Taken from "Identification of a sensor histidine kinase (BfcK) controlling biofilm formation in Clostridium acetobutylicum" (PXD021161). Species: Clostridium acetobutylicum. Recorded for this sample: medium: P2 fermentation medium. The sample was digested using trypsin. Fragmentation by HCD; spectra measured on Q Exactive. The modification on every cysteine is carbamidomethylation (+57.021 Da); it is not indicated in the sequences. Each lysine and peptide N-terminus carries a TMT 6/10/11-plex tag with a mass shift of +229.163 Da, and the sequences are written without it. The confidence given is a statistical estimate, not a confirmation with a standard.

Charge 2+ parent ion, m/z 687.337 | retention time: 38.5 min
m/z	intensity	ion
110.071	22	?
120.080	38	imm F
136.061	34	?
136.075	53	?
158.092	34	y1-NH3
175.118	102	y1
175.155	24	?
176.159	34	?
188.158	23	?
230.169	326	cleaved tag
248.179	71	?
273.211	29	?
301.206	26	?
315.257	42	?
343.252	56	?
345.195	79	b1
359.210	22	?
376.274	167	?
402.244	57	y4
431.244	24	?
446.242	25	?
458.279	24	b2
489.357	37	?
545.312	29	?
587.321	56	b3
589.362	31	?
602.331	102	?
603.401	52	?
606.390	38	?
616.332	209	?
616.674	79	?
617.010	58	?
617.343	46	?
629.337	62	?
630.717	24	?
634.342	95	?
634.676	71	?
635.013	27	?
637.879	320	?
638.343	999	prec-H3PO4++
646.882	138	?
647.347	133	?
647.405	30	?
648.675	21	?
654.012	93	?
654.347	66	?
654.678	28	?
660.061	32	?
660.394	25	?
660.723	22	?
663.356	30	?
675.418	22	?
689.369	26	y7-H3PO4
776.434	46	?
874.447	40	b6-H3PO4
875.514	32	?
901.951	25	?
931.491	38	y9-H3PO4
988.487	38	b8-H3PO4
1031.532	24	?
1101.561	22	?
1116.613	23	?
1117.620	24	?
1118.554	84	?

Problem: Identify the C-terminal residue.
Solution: Residue: arginine (R).

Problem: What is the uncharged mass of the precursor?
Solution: 1372.659 Da, which is the difference m/z − 1.00728 multiplied by 2.

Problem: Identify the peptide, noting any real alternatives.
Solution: DLEFGT[Phospho]GGLR, very strong

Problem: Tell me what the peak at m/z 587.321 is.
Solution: The annotation at m/z 587.321 is b3, which stands for the first 3 residues (DLE), charge 1+.